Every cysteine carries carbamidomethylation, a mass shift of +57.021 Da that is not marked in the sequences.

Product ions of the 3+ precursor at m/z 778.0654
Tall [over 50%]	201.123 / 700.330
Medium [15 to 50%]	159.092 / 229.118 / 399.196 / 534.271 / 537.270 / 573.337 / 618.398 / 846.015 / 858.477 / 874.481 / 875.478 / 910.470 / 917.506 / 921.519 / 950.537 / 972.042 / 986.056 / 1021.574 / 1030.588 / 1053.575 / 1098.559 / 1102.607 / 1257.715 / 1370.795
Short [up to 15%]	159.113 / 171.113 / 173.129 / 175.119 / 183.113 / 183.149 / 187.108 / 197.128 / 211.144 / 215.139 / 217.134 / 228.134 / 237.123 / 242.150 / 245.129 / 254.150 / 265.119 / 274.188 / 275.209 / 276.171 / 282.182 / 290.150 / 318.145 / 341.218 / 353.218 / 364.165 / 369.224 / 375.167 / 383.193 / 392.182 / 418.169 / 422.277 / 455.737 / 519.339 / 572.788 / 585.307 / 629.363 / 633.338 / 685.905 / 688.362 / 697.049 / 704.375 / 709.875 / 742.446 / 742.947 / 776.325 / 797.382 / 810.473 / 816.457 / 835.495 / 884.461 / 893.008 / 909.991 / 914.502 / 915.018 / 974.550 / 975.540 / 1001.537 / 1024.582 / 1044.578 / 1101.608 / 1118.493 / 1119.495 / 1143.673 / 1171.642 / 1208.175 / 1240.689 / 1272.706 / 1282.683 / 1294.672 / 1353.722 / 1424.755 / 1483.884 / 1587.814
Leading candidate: VEAGSTCAVWGLGAVGLAVGLGCK 0.90
Modifications: only the fixed ones | Calculated mass: 2331.1715 Da | Precursor error: +1.2 ppm | Bonds covered: 10 of 23 | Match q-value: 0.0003 | Protein: Alcohol dehydrogenase class-3 (Fdh, P46415) | Protein's organism: Drosophila melanogaster | Measured neutral mass: 2331.174 Da
Assignments:
159.092 imm(W)
201.123 a2
229.118 b2
364.165 y3
534.271 y5
633.338 y6
704.375 y7
776.325 b8
874.481 y9
1044.578 y11
1101.608 y12
1118.493 b11
1119.495 b11 M+1

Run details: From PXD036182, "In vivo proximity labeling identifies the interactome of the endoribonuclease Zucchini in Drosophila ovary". Sample organism: Drosophila melanogaster. Digestion was done with trypsin. The spectra come from Orbitrap Eclipse, and fragmentation was by HCD.